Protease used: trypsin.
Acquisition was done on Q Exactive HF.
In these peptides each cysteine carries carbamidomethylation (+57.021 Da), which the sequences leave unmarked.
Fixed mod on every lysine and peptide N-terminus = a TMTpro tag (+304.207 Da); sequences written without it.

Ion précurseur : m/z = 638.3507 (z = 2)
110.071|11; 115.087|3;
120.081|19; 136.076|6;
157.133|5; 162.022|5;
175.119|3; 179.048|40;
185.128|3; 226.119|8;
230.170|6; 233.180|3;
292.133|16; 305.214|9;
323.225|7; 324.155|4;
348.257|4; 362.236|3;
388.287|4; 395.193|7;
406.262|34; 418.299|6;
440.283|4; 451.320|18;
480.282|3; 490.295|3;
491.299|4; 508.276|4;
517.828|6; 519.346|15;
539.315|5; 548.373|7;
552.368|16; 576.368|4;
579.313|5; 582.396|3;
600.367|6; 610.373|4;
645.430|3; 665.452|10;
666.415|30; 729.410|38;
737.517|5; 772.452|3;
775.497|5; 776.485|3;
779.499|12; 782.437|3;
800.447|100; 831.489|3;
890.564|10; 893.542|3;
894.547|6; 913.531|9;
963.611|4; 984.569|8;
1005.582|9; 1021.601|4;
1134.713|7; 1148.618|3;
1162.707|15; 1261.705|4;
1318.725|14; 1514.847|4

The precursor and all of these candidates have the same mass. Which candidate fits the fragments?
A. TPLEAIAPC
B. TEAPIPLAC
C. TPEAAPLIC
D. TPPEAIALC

The answer is D, TPPEAIALC. Counting the matched b and y ions gives 2 for A, 3 for B, 4 for C and 8 for D.

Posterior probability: 99%
Ions assigned: 157.133 = int(AI-28) | 179.048 = y1 | 185.128 = int(AI) | 292.133 = y2 | 305.214 = tag ion | 324.155 = int(PPE) | 395.193 = int(PPEA) | 406.262 = b1 | 508.276 = int(PPEAI) | 579.313 = int(PPEAIA) | 600.367 = b3 | 729.410 = b4 | 772.452 = a5 | 782.437 = b5-18 | 800.447 = b5 | 913.531 = b6 | 984.569 = b7